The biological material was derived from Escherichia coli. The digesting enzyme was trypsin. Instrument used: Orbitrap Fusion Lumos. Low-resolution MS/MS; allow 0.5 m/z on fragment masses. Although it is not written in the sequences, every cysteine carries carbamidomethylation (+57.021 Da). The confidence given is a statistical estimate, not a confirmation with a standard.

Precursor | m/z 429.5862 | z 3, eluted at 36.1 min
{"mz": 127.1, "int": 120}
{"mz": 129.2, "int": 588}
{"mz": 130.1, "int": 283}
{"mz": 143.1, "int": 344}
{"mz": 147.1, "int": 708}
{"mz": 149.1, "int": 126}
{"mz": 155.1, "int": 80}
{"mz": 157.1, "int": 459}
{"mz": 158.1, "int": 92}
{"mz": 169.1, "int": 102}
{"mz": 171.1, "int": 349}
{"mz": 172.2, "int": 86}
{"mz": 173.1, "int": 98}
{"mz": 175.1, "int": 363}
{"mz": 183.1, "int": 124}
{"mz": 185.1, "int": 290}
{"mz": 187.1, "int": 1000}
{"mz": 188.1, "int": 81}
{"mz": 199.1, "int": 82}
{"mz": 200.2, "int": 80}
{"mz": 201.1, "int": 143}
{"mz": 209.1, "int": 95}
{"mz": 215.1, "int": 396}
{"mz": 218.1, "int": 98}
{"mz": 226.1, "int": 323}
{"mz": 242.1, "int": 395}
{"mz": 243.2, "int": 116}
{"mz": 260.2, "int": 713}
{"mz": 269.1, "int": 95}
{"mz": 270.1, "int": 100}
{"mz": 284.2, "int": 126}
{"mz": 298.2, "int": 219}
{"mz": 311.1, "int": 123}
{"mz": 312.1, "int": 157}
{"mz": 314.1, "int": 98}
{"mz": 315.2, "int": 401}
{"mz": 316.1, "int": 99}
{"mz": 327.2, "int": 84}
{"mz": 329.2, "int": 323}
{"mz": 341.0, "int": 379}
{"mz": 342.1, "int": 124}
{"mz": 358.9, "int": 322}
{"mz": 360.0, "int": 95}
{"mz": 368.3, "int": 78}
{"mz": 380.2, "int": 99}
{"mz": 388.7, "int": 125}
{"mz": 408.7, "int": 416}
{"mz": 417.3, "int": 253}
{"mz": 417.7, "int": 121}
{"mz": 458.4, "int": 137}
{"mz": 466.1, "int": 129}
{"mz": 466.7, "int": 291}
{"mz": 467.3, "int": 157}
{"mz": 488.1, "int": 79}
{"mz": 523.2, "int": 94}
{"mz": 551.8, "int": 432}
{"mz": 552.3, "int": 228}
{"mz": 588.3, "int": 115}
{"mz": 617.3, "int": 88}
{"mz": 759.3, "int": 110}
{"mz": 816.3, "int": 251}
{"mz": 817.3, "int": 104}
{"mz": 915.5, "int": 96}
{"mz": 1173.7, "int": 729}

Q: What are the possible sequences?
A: LAGLVGPGRHPGR
How sure: very high

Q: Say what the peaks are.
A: [(157.1, "a2 or y1-H2O"), (175.1, "y1"), (185.1, "b2"), (215.1, "y2-NH3"), (242.1, "b3"), (327.2, "a4"), (329.2, "y3"), (368.3, "y11+++"), (388.7, "y7++"), (417.3, "y8++"), (466.1, "y4"), (466.7, "y9++"), (523.2, "y10++"), (551.8, "y11++"), (1173.7, "y12")]

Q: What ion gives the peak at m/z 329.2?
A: Ion: y3. m/z: 329.2. Corresponds to the last 3 residues (PGR), charge 1+.

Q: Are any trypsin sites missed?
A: The missed-cleavage count is 1, with no cut after R9.

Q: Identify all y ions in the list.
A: y1, y3, y4, y7, y8, y9, y10, y11 and y12.